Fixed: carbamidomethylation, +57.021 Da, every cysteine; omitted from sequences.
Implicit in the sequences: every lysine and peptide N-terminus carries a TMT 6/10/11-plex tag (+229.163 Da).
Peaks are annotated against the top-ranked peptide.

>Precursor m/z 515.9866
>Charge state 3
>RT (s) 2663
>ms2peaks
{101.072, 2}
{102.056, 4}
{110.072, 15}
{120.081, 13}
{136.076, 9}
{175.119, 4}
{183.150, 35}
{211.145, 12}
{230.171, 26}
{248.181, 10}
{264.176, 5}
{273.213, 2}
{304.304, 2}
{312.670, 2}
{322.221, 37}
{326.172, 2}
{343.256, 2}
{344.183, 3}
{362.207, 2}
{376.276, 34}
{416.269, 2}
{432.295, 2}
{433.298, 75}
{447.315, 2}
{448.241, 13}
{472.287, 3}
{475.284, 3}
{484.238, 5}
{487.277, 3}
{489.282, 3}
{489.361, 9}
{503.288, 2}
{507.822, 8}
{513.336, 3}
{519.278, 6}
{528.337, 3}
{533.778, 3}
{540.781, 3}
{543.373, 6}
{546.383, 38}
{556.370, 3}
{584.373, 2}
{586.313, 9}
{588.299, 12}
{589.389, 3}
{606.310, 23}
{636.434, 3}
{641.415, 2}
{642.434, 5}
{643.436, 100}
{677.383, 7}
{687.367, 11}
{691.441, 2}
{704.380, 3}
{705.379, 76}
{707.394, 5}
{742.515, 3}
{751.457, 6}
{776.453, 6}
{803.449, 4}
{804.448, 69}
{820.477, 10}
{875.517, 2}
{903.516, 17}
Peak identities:
  376.276 y1 +K
  433.298 y2 +G
  546.383 y3 +L
  643.436 y4 +P
  322.221 y4++
  448.241 b1 +W(+31.99)
  519.278 b2 +A
  606.310 b3 +S
  705.379 b4 +V
  804.448 b5 +V
  903.516 b6 +V
  416.269 y2-NH3
  588.299 b3-H2O
  687.367 b4-H2O
  677.383 a4
  776.453 a5
  875.517 a6
  183.150 int PL-CO
  211.145 int PL
  230.171 whole tag
Proposed peptides: {"W(+31.99)ASVVVPLGK": "90%"}
Modified residues: dioxidation on W1
Formula: C67[13C]8H122N14[15N]2O18
Calculated mass: 1544.9332 Da
Intensity explained: 75%
Bonds covered: 9 of 9
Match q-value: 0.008
Stretches of unproven order: none

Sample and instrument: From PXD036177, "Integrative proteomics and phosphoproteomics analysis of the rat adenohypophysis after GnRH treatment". The analysed material came from Rattus norvegicus. Conditions of this sample: material: adenohypophysis; multiplexed conditions: negative control and GnRH (gonadorelin) treated. Proteolysis: trypsin. Recorded with HCD fragmentation (instrument: Q Exactive HF).